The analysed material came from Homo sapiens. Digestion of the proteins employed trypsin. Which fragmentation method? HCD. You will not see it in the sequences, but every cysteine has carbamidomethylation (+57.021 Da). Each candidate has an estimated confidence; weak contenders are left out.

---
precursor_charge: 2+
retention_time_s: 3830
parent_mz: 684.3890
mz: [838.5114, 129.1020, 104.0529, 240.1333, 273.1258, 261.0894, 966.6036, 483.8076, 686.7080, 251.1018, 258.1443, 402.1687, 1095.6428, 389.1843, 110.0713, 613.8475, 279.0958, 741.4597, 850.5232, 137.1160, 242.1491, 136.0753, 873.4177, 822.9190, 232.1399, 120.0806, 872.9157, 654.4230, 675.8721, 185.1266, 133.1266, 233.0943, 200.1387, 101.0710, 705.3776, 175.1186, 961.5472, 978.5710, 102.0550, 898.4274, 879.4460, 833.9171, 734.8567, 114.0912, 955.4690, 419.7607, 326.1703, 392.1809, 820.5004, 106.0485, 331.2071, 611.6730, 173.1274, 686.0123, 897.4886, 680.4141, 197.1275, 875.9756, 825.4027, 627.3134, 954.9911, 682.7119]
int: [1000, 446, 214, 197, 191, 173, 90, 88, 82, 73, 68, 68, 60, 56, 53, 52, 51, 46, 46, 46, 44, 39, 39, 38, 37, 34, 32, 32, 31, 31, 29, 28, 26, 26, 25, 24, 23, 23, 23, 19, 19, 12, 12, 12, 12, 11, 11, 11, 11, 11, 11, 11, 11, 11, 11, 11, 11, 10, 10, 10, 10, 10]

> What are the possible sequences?
[Acetyl]-VMEKPSPLLVGR (confidence 99%)

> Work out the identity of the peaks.
y8 = 838.5114, imm M = 104.0529, int EK-18 = 240.1333, b2 = 273.1258, int ME = 261.0894, y9 = 966.6036, y9^2 = 483.8076, int EK = 258.1443, b3 = 402.1687, y10 = 1095.6428, int MEK = 389.1843, y11^2 = 613.8475, y7 = 741.4597, y2 = 232.1399, y6 = 654.4230, parent-17^2 = 675.8721, int ME-28 = 233.0943, y1 = 175.1186, imm E = 102.0550, a1 = 114.0912, y8^2 = 419.7607, y8-18 = 820.5004, y3 = 331.2071, b5 = 627.3134

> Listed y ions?
y1, y2, y3, y6, y7, y8, y9, y10 and y11.

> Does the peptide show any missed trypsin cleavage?
No, none.

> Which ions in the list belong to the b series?
b2, b3 and b5.

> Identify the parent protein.
Ras GTPase-activating protein-binding protein 1 (G3BP1, Q13283), residues 2 to 13; number of other genes with the same peptide: 1.